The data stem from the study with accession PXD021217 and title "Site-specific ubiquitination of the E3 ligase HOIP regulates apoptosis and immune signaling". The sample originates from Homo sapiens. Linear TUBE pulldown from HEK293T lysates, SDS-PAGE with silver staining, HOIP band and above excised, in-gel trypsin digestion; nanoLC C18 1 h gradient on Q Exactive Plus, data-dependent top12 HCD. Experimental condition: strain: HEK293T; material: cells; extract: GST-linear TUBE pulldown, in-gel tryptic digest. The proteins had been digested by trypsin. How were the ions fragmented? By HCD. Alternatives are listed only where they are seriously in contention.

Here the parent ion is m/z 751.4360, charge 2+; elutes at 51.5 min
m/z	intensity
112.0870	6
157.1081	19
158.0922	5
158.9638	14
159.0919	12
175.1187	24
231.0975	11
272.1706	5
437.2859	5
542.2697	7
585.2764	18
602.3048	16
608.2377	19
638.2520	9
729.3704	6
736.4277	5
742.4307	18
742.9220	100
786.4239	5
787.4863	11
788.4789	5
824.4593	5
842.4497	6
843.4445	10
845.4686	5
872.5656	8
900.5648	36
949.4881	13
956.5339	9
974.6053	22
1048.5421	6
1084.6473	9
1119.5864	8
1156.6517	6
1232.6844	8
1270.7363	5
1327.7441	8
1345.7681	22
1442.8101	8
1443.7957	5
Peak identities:
175.1187 → y1
602.3048 → y5
786.4239 → y7
949.4881 → y8
1048.5421 → y9
1119.5864 → y10
1232.6844 → y11
1345.7681 → y12
787.4863 → b7
900.5648 → b8
1084.6473 → b10
1270.7363 → b11
1327.7441 → b12
157.1081 → y1-18
158.0922 → y1-17
585.2764 → y5-17
437.2859 → b4-17
872.5656 → a8
742.4307 → p-18(2+)
742.9220 → p-17(2+)
112.0870 → imm. R-17
159.0919 → imm. W
Candidates:
1. RLLAVYALPSWGR, confident
Elemental formula: C71H112N20O16
Calculated monoisotopic mass: 1500.8565 Da
Precursor error: +0.6 ppm
Cleavages seen: 11 of 12
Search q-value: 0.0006
Protein match: E3 ubiquitin-protein ligase RNF31 (RNF31, Q96EP0)
Neutral mass: 1500.857 Da
Stretches of unproven order: P9-S10